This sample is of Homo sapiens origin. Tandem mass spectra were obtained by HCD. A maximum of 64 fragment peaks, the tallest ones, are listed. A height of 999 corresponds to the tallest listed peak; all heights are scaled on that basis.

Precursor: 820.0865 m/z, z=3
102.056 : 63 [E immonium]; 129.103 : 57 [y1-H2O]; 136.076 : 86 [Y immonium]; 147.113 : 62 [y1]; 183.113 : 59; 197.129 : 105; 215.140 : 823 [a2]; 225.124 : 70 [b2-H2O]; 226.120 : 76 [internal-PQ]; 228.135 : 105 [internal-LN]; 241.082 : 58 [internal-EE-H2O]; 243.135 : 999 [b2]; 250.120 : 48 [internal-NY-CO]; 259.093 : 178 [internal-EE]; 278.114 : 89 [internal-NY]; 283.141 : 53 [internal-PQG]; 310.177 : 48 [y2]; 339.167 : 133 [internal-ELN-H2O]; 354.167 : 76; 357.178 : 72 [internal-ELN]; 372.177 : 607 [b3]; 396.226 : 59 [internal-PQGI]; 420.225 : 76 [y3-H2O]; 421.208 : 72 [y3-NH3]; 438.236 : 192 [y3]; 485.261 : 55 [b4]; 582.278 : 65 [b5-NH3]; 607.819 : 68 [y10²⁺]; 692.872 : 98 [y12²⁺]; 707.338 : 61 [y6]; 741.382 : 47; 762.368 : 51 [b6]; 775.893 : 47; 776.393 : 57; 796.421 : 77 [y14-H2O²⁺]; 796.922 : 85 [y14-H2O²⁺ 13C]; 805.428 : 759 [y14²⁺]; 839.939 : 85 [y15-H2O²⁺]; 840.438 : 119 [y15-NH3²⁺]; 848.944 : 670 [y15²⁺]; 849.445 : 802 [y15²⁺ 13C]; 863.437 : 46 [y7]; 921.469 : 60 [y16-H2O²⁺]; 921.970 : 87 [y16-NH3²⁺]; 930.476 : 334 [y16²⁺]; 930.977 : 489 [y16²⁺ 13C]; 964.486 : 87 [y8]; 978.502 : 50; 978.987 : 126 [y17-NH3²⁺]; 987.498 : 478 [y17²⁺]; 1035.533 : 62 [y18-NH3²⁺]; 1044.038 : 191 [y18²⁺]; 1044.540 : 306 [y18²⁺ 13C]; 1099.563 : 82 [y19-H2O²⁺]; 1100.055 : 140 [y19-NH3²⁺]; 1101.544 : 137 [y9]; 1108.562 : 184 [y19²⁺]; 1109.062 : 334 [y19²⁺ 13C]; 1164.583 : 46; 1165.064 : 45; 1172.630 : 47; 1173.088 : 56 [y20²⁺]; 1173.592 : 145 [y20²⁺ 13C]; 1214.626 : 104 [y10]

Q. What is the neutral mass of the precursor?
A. It comes to 2457.238 Da, via (m/z − 1.00728) × 3.

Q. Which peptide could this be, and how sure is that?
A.
#1 IEELNYSPQGILHTRGPDQYK - confident, 99%